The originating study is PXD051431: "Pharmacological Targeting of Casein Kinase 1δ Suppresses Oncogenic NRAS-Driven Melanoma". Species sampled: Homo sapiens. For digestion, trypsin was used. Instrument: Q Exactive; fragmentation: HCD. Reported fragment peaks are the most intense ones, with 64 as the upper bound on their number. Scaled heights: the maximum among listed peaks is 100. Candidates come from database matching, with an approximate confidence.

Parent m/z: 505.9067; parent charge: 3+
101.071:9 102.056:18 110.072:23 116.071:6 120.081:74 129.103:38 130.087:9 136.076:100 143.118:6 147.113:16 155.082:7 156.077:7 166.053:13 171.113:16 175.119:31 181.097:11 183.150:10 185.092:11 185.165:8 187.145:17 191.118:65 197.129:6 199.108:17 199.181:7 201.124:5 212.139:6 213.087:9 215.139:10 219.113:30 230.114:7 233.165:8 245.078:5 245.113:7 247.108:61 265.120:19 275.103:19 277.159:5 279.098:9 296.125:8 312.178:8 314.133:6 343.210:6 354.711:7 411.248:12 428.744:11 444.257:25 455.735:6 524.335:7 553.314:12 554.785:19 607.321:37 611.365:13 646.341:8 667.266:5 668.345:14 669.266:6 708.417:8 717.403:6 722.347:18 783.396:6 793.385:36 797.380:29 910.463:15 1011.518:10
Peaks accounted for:
- y1, 147.113
- y4, 553.314
- y4++, 277.159
- y5, 668.345
- y6, 797.380
- y7, 910.463
- y7++, 455.735
- y8, 1011.518
- y9++, 554.785
- y1-H2O, 129.103
- y1-NH3, 130.087
- b2-H2O, 275.103
- a1, 102.056
- a2, 265.120
- int(DPT-H2O), 296.125
- int(DPT), 314.133
- Y immonium, 136.076
Assignment: EYDPTIEDSYRK
Certainty: 99%
Lower-ranked matches: nothing close
Modifications: none | Elemental formula: C66H98N16O25 | Precursor error: +6.2 ppm | Cleavages seen: 7 of 11 | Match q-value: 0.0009 | Stretches of unproven order: E1-D3, S9-R11